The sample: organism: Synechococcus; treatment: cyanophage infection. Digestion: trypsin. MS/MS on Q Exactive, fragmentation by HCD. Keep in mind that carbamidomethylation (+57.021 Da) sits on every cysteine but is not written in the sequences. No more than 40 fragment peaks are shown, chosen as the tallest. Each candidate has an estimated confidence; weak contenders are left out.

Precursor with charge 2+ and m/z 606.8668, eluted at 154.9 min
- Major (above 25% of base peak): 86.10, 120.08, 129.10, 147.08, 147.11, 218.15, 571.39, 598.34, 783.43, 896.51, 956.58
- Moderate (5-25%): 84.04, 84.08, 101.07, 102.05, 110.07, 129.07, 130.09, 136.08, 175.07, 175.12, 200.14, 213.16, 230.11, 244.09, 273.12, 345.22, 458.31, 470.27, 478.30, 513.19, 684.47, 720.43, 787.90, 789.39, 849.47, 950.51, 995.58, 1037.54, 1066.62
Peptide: RVVDLAEIVAK (confidence 99%)
Mods: none; Matched intensity: 42%; Bond coverage: 5 of 10; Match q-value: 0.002; Measured neutral mass: 1211.719 Da
Ions assigned: 86.10 is immonium L/I, 218.15 is y2, 147.11 is y1, 783.43 is b7, 896.51 is b8, 129.10 is y1-H2O, 995.58 is b9, 102.05 is immonium E, 84.08 is immonium K-NH3, 130.09 is y1-NH3, 84.04 is immonium E-H2O, 1066.62 is b10, 470.27 is b4, 200.14 is y2-H2O